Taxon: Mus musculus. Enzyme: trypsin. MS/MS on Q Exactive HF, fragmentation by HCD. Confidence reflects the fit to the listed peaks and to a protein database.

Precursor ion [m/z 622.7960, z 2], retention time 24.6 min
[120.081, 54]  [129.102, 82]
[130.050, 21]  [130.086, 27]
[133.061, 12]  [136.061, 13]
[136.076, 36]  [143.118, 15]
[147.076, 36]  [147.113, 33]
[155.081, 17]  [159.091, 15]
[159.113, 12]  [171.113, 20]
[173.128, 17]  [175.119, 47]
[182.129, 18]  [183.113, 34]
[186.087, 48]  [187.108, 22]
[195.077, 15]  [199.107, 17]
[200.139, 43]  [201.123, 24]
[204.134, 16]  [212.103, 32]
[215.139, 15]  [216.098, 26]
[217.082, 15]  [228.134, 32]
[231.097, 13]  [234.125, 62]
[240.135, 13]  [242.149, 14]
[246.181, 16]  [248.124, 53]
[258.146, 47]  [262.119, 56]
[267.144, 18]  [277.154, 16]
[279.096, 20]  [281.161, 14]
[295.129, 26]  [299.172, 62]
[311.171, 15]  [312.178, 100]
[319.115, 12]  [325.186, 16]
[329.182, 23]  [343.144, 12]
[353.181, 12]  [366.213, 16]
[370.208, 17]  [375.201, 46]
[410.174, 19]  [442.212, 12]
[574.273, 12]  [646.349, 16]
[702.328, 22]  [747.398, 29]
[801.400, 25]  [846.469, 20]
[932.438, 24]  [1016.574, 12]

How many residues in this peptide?
10 residues.

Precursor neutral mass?
Using (m/z − 1.00728) × 2, the mass is 1243.577 Da.

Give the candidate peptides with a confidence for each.
NPTMVQFDHR
Confidence in the match: high, 99%

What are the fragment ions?
m/z 120.081: imm(F)
m/z 175.119: y1
m/z 195.077: b2-NH3
m/z 212.103: b2
m/z 312.178: y2
m/z 375.201: internal VQF
m/z 410.174: y3-NH3
m/z 574.273: y4
m/z 702.328: y5
m/z 801.400: y6
m/z 932.438: y7

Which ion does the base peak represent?
It is y2 at m/z 312.178: the last 2 residues (HR), charge 1+.

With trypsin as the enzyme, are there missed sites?
None were missed.

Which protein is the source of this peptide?
Heme A synthase COX15 (Cox15, Q8BJ03), residues 321 to 330.

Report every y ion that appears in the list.
y1, y2, y4, y5, y6 and y7.